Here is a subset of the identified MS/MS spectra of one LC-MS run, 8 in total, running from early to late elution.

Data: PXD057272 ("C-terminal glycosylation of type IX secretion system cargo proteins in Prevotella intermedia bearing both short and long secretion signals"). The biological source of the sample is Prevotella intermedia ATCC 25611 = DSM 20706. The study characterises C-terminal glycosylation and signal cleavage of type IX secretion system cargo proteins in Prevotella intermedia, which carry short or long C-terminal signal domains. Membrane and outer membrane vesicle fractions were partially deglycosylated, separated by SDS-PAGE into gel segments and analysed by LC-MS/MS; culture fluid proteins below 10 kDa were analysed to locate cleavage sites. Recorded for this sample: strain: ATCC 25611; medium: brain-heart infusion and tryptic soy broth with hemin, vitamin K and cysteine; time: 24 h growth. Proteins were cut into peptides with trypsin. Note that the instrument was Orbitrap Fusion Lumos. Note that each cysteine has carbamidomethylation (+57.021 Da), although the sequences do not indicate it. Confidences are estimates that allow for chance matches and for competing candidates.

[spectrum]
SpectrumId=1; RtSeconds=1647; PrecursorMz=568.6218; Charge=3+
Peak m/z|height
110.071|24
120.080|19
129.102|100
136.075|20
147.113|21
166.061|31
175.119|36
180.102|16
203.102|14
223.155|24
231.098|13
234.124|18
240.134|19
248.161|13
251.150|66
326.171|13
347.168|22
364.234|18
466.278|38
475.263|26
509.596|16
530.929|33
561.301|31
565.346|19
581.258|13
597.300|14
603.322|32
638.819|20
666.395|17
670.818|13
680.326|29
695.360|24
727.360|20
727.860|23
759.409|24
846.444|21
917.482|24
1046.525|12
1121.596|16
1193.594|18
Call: IHIM[Oxidation]FEASGVQKGDR
How sure: very strong
Peak annotations: y1 at 175.119, y3 at 347.168, y4 at 475.263, y5 at 603.322, y7 at 759.409, y8 at 846.444, y9 at 917.482, y10 at 1046.525, y11 at 1193.594, y11(2+) at 597.300, y12(2+) at 670.818, y13(2+) at 727.360, y14(3+) at 530.929, b2 at 251.150, b3 at 364.234, y12-64(2+) at 638.819, y13-64(2+) at 695.360, a2 at 223.155, immonium H at 110.071, immonium F at 120.080, y13(2+) 13C at 727.860

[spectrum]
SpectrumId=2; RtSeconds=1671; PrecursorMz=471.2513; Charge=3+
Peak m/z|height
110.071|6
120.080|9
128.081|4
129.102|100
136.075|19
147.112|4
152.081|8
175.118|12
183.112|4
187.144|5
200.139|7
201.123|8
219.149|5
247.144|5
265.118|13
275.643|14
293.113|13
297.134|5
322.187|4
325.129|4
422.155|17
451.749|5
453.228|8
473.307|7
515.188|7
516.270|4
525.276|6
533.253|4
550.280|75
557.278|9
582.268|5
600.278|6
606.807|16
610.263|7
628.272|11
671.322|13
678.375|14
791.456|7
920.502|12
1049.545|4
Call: AKYEELKPMFR
How sure: very strong
Peak annotations: y1 at 175.118, y2 at 322.187, y3 at 453.228, y4 at 550.280, y4(2+) at 275.643, y5 at 678.375, y6 at 791.456, y7 at 920.502, y8 at 1049.545, y8(2+) at 525.276, y9(2+) at 606.807, b2 at 200.139, y4-17 at 533.253, y7-18(2+) at 451.749, y8-18(2+) at 516.270, b2-17 at 183.112, int(YE-28) at 265.118, int(YE) at 293.113, int(YEE) at 422.155, immonium F at 120.080, immonium Y at 136.075

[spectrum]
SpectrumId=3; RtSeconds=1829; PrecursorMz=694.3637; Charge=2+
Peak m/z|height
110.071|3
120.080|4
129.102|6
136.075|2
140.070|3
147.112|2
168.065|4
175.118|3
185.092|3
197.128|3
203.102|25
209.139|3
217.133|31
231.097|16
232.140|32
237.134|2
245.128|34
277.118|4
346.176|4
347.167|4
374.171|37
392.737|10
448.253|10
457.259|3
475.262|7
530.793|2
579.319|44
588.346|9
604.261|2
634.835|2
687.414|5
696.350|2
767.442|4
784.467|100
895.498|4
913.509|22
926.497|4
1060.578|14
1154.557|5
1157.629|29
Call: TEPFEPVIKDGR
How sure: very strong
Peak annotations: y1 at 175.118, y2 at 232.140, y3 at 347.167, y4 at 475.262, y5 at 588.346, y6 at 687.414, y7 at 784.467, y7(2+) at 392.737, y8 at 913.509, y8(2+) at 457.259, y9 at 1060.578, y9(2+) at 530.793, y10 at 1157.629, y10(2+) at 579.319, b2 at 231.097, b5 at 604.261, y7-17 at 767.442, y8-18 at 895.498, y8-18(2+) at 448.253, y11-18(2+) at 634.835, a2 at 203.102, int(PV) at 197.128, int(PF-28) at 217.133, int(PF) at 245.128, int(FE) at 277.118, int(EPF) at 374.171, immonium F at 120.080

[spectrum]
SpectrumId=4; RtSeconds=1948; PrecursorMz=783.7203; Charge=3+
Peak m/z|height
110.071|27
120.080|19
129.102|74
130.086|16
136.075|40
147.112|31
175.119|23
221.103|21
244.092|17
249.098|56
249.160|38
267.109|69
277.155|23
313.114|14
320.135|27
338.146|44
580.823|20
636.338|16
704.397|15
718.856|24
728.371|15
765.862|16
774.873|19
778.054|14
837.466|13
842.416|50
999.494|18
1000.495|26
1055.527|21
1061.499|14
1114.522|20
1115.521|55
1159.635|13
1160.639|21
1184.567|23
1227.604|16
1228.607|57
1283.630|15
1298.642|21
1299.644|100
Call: ESNELHDKLVENVNYFRDK
How sure: strong
Peak annotations: y1 at 147.112, y5 at 728.371, y6 at 842.416, y8 at 1055.527, y9 at 1184.567, y10 at 1283.630, y1-18 at 129.102, y1-17 at 130.086, b3-18 at 313.114, immonium H at 110.071, immonium F at 120.080, immonium Y at 136.075

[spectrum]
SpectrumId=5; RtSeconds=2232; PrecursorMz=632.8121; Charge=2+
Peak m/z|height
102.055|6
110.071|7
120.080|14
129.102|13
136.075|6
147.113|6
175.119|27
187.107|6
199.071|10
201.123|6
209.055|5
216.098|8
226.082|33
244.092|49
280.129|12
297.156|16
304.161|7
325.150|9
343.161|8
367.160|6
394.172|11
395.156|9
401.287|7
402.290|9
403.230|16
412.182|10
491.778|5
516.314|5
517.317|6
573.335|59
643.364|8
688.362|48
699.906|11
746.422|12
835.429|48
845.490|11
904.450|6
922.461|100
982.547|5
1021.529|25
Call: ENVSFDGIVER
How sure: very strong
Peak annotations: y1 at 175.119, y2 at 304.161, y3 at 403.230, y4 at 516.314, y5 at 573.335, y6 at 688.362, y7 at 835.429, y8 at 922.461, y9 at 1021.529, b2 at 244.092, b3 at 343.161, y8-18 at 904.450, b2-18 at 226.082, b3-18 at 325.150, b4-18 at 412.182, a1 at 102.055, a2 at 216.098, int(VS) at 187.107, immonium F at 120.080
Likely interfering peptide: GPGAHVVMDILR (2+), giving y3 at 401.287, y6 at 746.422, y7 at 845.490, y8 at 982.547

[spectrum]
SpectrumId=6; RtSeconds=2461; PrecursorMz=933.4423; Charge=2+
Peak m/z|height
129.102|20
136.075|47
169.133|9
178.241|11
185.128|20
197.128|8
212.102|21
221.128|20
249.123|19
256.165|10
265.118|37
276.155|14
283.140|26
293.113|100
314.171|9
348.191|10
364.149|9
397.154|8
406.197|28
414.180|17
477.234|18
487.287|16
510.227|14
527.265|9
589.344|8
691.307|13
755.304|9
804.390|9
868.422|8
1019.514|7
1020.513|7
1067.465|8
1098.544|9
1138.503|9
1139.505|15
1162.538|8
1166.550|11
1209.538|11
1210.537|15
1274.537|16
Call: NPAMILSDGVIGQM[Oxidation]M[Oxidation]EK
How sure: strong
Peak annotations: y2 at 276.155, y6 at 755.304, y10 at 1139.505, b2 at 212.102, b3 at 283.140, b4 at 414.180, b5 at 527.265, y1-18 at 129.102, y6-64 at 691.307, y7-64 at 804.390, y11-64 at 1162.538, b4-17 at 397.154

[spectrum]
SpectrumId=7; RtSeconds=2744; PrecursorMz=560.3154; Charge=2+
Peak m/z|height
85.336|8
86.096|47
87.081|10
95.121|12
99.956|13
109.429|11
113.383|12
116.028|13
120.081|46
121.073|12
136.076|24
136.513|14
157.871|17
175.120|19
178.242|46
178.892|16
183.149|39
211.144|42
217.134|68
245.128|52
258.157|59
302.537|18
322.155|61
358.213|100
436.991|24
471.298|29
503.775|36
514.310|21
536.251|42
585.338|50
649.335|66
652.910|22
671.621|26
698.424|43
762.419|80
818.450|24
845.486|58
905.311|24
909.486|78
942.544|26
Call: LPFLIVDM[Oxidation]R
How sure: very strong
Peak annotations: y1 at 175.120, y2 at 322.155, y4 at 536.251, y5 at 649.335, y6 at 762.419, y7 at 909.486, y8(2+) at 503.775, b2 at 211.144, b3 at 358.213, b4 at 471.298, y2-64 at 258.157, y5-64 at 585.338, y6-64 at 698.424, y7-64 at 845.486, y8-64 at 942.544, a2 at 183.149, int(PF-28) at 217.134, int(PF) at 245.128, immonium L/I at 86.096, immonium F at 120.081

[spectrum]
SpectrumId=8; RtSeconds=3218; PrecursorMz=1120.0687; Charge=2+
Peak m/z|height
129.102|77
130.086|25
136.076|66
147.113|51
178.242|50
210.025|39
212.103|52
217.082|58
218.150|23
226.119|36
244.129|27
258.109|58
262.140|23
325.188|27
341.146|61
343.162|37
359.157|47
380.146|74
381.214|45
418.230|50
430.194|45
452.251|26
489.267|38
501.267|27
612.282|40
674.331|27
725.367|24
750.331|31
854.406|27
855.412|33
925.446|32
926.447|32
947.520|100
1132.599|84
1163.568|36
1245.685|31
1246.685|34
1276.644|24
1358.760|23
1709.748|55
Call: SEYIQEMIIGQPTFLAGVDK
How sure: very strong
Peak annotations: y1 at 147.113, y2 at 262.140, y4 at 418.230, y5 at 489.267, y9 at 947.520, y11 at 1132.599, y12 at 1245.685, y13 at 1358.760, b2 at 217.082, b3 at 380.146, b6 at 750.331, y1-18 at 129.102, y1-17 at 130.086, y2-18 at 244.129, int(QP) at 226.119, int(QE) at 258.109, int(AGVD) at 343.162, immonium Y at 136.076, y12 13C at 1246.685